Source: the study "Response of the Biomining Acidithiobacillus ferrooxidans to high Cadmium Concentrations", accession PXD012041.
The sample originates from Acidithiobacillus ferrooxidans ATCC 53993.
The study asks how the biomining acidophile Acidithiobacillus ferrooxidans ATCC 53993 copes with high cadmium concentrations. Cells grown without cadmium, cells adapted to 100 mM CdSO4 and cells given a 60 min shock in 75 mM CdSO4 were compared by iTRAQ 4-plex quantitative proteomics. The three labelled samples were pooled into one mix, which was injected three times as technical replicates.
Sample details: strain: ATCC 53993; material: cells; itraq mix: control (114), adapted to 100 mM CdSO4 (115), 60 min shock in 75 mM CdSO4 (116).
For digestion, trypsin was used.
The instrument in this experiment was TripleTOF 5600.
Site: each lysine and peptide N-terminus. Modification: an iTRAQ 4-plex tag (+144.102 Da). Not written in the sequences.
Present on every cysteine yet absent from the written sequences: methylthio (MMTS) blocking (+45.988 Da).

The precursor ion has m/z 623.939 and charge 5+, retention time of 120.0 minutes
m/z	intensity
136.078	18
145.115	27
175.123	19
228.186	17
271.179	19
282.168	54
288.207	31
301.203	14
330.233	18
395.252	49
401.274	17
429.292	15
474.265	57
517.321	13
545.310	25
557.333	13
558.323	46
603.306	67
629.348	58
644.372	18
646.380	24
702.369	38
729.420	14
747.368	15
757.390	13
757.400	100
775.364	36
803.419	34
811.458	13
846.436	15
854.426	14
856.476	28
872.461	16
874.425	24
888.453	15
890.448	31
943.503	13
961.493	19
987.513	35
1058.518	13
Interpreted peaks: 136.078 = imm Y; 271.179 = y2-NH3; 282.168 = b1; 288.207 = y2; 395.252 = b2; 429.292 = int GKV; 474.265 = y4; 558.323 = b3; 603.306 = y5; 629.348 = b4; 702.369 = y6; 757.400 = b5; 803.419 = y7; 856.476 = b6; 872.461 = b13++; 890.448 = y8; 943.503 = b24+++; 961.493 = y9
Peptide call: HIYAQVIDDSQGKVLAQASTVEGELR, probability 0.99
Monoisotopic mass: 3114.6553 Da | Backbone bonds with an ion: 14 of 25 | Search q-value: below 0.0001